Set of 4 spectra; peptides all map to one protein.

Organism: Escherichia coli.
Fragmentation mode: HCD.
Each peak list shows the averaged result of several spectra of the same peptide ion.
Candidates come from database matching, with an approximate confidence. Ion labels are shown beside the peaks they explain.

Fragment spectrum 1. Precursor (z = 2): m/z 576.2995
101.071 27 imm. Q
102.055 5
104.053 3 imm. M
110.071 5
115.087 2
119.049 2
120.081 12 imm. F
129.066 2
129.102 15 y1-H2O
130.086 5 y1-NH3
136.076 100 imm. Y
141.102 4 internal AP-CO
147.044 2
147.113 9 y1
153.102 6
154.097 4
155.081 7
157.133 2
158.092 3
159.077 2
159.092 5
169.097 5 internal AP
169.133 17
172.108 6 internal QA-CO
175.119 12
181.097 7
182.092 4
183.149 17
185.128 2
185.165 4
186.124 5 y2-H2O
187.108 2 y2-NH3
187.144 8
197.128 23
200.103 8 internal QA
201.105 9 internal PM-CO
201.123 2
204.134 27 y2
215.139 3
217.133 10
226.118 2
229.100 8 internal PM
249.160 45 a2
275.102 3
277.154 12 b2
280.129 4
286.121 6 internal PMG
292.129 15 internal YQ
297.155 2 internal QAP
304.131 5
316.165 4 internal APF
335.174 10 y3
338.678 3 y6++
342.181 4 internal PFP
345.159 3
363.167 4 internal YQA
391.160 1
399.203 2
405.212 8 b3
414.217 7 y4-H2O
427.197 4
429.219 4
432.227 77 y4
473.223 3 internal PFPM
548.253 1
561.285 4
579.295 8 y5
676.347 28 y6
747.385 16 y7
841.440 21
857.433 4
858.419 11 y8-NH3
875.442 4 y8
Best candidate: IYQAPFPMGK, 99%

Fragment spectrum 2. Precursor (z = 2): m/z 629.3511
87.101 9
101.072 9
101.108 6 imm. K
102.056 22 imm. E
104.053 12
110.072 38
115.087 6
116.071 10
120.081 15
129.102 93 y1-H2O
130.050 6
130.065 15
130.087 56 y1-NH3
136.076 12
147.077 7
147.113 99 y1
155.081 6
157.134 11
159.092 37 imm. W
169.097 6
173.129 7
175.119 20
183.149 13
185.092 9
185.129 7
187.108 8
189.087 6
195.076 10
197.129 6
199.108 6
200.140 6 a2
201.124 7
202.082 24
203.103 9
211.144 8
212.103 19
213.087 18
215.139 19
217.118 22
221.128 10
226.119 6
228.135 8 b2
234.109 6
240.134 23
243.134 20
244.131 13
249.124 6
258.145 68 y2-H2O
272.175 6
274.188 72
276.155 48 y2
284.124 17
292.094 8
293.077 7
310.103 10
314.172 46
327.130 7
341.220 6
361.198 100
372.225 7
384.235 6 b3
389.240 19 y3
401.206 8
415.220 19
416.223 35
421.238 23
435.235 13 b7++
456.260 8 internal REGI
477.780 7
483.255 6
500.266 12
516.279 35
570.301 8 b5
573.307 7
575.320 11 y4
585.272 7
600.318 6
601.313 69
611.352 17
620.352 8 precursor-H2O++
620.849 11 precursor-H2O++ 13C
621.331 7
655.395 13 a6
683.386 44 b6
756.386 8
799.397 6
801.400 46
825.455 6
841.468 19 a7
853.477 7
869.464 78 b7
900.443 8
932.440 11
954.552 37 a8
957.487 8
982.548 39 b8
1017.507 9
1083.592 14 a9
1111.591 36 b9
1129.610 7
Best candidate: INREGIWIEK, 99%

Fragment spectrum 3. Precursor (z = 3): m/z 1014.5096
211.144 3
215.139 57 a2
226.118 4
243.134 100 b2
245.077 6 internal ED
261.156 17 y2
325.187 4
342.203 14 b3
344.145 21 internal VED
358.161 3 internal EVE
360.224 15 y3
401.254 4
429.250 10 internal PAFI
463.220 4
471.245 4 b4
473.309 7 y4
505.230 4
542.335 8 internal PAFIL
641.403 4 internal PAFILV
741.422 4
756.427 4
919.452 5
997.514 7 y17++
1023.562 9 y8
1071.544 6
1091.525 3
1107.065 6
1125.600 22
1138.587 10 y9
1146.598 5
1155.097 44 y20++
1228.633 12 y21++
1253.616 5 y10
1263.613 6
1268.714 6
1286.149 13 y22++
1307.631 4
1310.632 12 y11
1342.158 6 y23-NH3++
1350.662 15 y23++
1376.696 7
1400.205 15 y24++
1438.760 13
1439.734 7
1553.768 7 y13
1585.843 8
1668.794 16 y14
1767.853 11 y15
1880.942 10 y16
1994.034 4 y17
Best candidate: IEVEDFPAFILVDDKGN[Deamidated]DFFQQIVNK, 99%

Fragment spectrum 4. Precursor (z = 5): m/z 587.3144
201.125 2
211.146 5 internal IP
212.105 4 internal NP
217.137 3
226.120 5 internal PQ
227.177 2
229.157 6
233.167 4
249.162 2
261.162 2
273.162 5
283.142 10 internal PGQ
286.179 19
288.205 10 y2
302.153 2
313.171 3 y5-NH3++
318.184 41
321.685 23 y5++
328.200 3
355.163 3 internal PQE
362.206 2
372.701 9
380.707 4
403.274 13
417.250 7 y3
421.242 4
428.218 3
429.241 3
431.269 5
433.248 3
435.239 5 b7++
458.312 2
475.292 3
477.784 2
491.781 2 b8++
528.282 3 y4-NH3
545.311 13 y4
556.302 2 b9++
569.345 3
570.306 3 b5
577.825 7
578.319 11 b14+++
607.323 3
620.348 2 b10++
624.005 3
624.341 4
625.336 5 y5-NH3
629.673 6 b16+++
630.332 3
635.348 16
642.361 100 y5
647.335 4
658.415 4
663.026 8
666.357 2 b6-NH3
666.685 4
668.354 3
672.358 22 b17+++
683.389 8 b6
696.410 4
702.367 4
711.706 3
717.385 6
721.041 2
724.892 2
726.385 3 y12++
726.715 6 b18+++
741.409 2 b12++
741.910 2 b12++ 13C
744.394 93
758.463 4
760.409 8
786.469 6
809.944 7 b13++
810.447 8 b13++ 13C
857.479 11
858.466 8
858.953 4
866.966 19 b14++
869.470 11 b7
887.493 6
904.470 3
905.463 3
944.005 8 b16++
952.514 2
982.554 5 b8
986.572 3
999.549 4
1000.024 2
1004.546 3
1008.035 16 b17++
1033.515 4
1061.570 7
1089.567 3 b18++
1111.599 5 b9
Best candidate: INREGIWIEKLEHNPGQYIPQELR, 99%

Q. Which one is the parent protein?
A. Fumarate hydratase class I, anaerobic (fumB, P14407).

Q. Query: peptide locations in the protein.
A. IYQAPFPMGK (7-16), INREGIWIEK (328-337), INREGIWIEKLEHNPGQYIPQELR (328-351), IEVEDFPAFILVDDKGNDFFQQIVNK (516-541).

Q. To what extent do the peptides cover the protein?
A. 11% coverage, from 60 of 548 residues.